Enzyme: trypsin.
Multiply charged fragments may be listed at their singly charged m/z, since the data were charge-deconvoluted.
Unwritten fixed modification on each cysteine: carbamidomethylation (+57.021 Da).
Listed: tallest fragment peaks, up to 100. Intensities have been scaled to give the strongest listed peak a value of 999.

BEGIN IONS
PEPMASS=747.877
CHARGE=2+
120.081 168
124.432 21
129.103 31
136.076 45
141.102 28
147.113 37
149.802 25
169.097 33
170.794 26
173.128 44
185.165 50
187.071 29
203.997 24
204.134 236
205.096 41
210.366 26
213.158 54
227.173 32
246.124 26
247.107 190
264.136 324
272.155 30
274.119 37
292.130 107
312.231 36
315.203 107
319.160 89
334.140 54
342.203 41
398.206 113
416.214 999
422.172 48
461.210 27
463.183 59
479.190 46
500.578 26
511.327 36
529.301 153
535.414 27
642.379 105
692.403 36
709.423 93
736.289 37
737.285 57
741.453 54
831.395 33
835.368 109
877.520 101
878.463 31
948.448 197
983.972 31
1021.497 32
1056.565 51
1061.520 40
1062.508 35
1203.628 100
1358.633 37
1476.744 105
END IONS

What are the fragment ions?
147.113: y1 +K, 204.134: y2 +G, 319.160: y3 +D, 416.214: y4 +P, 529.301: y5 +L, 642.379: y6 +L, 741.453: y7 +V, 1056.565: y10 +GEE, 1203.628: y11 +F, 292.130: b2 +QY, 129.103: y1-18, 398.206: y4-18, 274.119: b2-18, 422.172: b3-17, 479.190: b4-17, 736.289: b6-18, 737.285: b6-17, 835.368: b7-18, 948.448: b8-18, 1061.520: b9-18, 1062.508: b9-17, 264.136: a2, 185.165: int(VL-28), 187.071: int(GE), 205.096: int(FG), 213.158: int(VL), 334.140: int(FGE), 342.203: int(EVL), 463.183: int(FGEE), 120.081: Imm-F, 136.076: Imm-Y

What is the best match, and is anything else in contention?
- QYFGEEVLLPDGK (99%)

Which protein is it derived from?
Dephospho-CoA kinase domain-containing protein (LOC113495734, A0A7E5VQ43, Trichoplusia ni), residues 51 to 63.